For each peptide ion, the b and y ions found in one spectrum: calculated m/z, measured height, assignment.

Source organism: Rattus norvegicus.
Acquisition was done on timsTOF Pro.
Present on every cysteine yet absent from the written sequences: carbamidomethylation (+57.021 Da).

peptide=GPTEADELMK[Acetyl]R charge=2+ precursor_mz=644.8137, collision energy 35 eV
256.129[55] = b3
345.224[28] = y2
385.172[39] = b4
456.209[24] = b5
476.265[59] = y3
571.236[6] = b6
589.349[59] = y4
700.278[28] = b7
718.392[61] = y5
813.362[28] = b8
833.419[56] = y6
904.456[100] = y7
944.403[19] = b9
1033.498[79] = y8
1114.509[53] = b10
1134.546[11] = y9

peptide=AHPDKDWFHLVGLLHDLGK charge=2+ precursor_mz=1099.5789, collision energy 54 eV
421.183[94] = b4
432.245[85] = y4
549.278[100] = b5
569.304[86] = y5
664.305[61] = b6
682.388[86] = y6
795.472[59] = y7
852.494[89] = y8
951.562[53] = y9
1134.512[83] = b9
1346.664[71] = b11

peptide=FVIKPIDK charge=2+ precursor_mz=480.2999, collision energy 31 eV
247.144[11] = b2
262.140[11] = y2
360.228[7] = b3
375.224[8] = y3
472.277[100] = y4
488.323[5] = b4
585.376[6] = b5
600.372[52] = y5
698.460[5] = b6
713.456[76] = y6
812.524[21] = y7
813.487[4] = b7

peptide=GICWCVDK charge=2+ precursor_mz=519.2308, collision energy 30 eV
262.140[60] = y2
361.208[100] = y3
521.239[92] = y4
707.318[69] = y5
867.349[46] = y6

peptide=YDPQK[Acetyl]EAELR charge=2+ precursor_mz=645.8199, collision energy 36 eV
279.098[44] = b2
376.150[44] = b3
417.246[22] = y3
488.283[24] = y4
504.209[38] = b4
617.325[44] = y5
674.314[5] = b5
787.431[52] = y6
803.357[24] = b6
874.394[41] = b7
915.489[20] = y7
1003.437[6] = b8
1012.542[100] = y8
1127.569[11] = y9

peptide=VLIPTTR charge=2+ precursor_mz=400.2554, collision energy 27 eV
377.214[26] = y3
474.267[100] = y4
524.344[26] = b5
587.351[47] = y5
700.435[38] = y6

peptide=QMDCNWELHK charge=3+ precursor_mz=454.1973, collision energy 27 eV
284.172[39] = y2
356.692[37] = y5^2+
375.133[33] = b3
397.256[47] = y3
493.729[54] = y7^2+
526.298[100] = y4
551.243[55] = y8^2+
616.763[58] = y9^2+
649.207[17] = b5
712.378[41] = y5
826.421[65] = y6
964.329[25] = b7

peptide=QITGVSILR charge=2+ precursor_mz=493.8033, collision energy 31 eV
288.203[27] = y2
343.198[23] = b3
401.287[16] = y3
488.319[33] = y4
587.388[20] = y5
644.409[38] = y6
745.457[100] = y7
858.541[11] = y8

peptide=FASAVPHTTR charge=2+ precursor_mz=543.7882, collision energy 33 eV
219.113[46] = b2
377.182[24] = b4
377.214[39] = y3
514.273[26] = y4
611.326[100] = y5
710.394[33] = y6
781.432[42] = y7
811.410[22] = b8
868.464[94] = y8
912.457[15] = b9
939.501[47] = y9

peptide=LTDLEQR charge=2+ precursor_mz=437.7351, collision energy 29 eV
303.178[25] = y2
330.166[19] = b3
432.220[32] = y3
545.304[5] = y4
660.331[100] = y5
700.351[24] = b6
761.379[35] = y6

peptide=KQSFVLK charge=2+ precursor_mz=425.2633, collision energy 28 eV
257.161[62] = b2
260.197[61] = y2
359.265[56] = y3
491.261[56] = b4
506.334[40] = y4
590.330[100] = b5
593.366[100] = y5
703.414[64] = b6
721.424[69] = y6